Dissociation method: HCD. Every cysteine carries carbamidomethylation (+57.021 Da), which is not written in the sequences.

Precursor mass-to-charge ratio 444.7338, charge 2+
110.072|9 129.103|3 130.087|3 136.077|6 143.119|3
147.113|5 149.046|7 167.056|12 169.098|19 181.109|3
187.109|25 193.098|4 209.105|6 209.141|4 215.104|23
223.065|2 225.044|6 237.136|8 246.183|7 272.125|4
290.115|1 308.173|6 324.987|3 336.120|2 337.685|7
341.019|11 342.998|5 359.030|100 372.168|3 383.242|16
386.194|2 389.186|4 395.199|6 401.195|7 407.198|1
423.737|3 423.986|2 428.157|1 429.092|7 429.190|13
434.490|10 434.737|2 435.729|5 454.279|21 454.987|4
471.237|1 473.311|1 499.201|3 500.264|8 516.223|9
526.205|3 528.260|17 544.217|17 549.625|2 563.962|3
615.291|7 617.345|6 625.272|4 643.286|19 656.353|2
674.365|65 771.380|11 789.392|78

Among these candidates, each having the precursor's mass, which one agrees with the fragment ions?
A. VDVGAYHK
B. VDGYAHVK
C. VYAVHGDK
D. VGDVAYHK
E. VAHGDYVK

Which one? B, VDGYAHVK.

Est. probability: 0.99
Assigned peaks:
147.113	y1
246.183	y2
383.242	y3
454.279	y4
617.345	y5
674.365	y6
337.685	y6++
789.392	y7
395.199	y7++
215.104	b2
272.125	b3
643.286	b6
129.103	y1-H2O
130.087	y1-NH3
771.380	y7-H2O
386.194	y7-H2O++
625.272	b6-H2O
187.109	a2
615.291	a6
435.729	precursor-H2O++
181.109	internal AH-CO
209.105	internal AH
209.141	internal HV-CO
237.136	internal HV
308.173	internal AHV
336.120	internal DGY
372.168	internal YAH
429.190	internal GYAH
471.237	internal YAHV
110.072	Imm-H
136.077	Imm-Y